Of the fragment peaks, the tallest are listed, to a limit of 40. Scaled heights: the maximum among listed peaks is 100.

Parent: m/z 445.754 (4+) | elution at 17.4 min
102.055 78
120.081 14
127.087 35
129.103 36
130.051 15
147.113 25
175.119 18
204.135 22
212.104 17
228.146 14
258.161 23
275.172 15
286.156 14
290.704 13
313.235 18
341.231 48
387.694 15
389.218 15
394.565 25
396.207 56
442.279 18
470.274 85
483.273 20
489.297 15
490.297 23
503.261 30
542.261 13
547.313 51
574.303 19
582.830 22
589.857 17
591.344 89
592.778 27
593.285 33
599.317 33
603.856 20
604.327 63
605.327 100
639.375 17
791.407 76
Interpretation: RALEEPLRQIANNAGK - firm, 99%
PTMs: none
Elemental formula: C75H130N26O24
Matched intensity: 53%
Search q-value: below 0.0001
Neutral mass: 1778.987 Da
Residues whose order the peaks leave open: R1-A2, P6-Q9
Fragment annotation: 102.055 -> immonium E, 129.103 -> y1-H2O+, 147.113 -> y1+, 204.135 -> y2+, 228.146 -> b2+, 275.172 -> y3+, 313.235 -> a3+, 341.231 -> b3+, 389.218 -> y4+, 394.565 -> y11+++, 442.279 -> a4+, 470.274 -> b4+, 503.261 -> y5+, 547.313 -> b9++, 574.303 -> y6+, 582.830 -> y11-NH3++, 591.344 -> y11++, 599.317 -> b5+, 603.856 -> b10++, 639.375 -> b11++

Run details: The sample derives from Acididesulfobacillus acetoxydans. Peptides were generated by digestion with trypsin. Instrument used: Orbitrap Exploris 480. Fragmentation used: HCD.